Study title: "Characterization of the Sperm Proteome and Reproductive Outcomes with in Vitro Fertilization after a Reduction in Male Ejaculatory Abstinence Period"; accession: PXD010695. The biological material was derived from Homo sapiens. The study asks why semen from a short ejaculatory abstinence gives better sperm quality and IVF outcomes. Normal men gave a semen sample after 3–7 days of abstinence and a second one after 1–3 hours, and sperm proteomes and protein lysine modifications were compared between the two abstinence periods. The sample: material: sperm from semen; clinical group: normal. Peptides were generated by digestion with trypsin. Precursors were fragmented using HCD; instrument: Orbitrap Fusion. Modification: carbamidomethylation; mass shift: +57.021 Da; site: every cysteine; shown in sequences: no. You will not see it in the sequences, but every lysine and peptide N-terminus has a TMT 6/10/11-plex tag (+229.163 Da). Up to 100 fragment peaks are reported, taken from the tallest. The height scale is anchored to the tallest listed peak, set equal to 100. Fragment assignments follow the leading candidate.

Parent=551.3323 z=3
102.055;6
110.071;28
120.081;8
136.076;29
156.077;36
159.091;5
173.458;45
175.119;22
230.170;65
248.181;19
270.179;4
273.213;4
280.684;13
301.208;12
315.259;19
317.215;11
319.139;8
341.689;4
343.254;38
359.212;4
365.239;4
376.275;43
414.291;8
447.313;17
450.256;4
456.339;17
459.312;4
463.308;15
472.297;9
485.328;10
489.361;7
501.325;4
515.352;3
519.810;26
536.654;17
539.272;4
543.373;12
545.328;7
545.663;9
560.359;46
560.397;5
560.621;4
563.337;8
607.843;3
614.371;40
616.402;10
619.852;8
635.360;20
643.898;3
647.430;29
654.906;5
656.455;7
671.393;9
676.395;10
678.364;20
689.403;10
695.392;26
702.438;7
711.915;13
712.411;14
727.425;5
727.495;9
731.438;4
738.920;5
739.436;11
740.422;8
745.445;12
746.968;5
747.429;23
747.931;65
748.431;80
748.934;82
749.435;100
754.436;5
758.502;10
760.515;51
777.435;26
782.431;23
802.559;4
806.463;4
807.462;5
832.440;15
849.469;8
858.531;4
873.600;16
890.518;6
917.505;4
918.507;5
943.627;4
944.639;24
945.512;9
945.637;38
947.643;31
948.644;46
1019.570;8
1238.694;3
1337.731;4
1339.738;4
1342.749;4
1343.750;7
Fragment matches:
175.119	y1
317.215	y3²⁺
519.810	y6²⁺
1238.694	y8
619.852	y8²⁺
676.395	y9²⁺
301.208	b1
414.291	b2
485.328	b3
614.371	b4
777.435	b5
890.518	b6
1019.570	b7
739.436	b9²⁺
515.352	y2-NH3
616.402	y3-NH3
745.445	y4-NH3
858.531	y5-NH3
273.213	a1
749.435	a5
545.328	parent-H2O³⁺
102.055	immonium E
136.076	immonium Y
230.170	whole tag
545.663	parent-H2O³⁺ 13C
Best candidate: ALAEYLETKR
ID confidence: high
Mods: only the fixed ones; Elemental formula: C69[13C]8H128N16[15N]2O21; Calculated monoisotopic mass: 1650.9711 Da; Error: +2.4 ppm; Explained intensity: 27%; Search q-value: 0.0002